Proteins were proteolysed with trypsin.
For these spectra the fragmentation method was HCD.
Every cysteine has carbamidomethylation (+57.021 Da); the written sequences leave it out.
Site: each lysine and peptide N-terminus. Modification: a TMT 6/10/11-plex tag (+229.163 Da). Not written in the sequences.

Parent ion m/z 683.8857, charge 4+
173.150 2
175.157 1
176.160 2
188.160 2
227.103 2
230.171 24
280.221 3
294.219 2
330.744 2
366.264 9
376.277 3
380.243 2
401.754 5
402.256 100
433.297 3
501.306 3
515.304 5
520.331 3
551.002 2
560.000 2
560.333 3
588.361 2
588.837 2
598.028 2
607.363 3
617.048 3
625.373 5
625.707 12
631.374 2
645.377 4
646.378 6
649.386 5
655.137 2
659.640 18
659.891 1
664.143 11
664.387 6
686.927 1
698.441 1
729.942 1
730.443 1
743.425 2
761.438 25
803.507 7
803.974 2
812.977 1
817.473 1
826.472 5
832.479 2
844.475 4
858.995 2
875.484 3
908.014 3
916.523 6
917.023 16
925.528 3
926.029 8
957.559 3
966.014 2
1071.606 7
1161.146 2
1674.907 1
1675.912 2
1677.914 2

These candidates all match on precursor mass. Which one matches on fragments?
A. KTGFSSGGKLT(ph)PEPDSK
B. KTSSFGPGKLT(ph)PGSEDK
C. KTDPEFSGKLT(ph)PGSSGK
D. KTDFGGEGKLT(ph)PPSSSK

KTDPEFSGKLT(ph)PGSSGK, listed as C. Matches among the b and y ions: 4 for A, 2 for B, 12 for C and 4 for D.

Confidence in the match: 95%
Matched peaks: internal PE at 227.103, tag ion at 230.171, b1++ at 294.219, y1+ at 376.277, b3++ at 402.256, y2+ at 433.297, b5++ at 515.304, y3+ at 520.331, b9+++ at 560.000, b9+++ M+1 at 560.333, b6++ at 588.837, y4+ at 607.363, y5-H2O+ at 646.378, internal FSGK at 649.386, y5+ at 664.387, y11-H3PO4++ at 729.942, y11-H3PO4++ M+1 at 730.443, y6-H2O+ at 743.425, y6+ at 761.438, b3+ at 803.507, y7-H3PO4+ at 844.475, internal PEFSGK at 875.484, y14-H3PO4++ at 916.523, y8-H3PO4+ at 957.559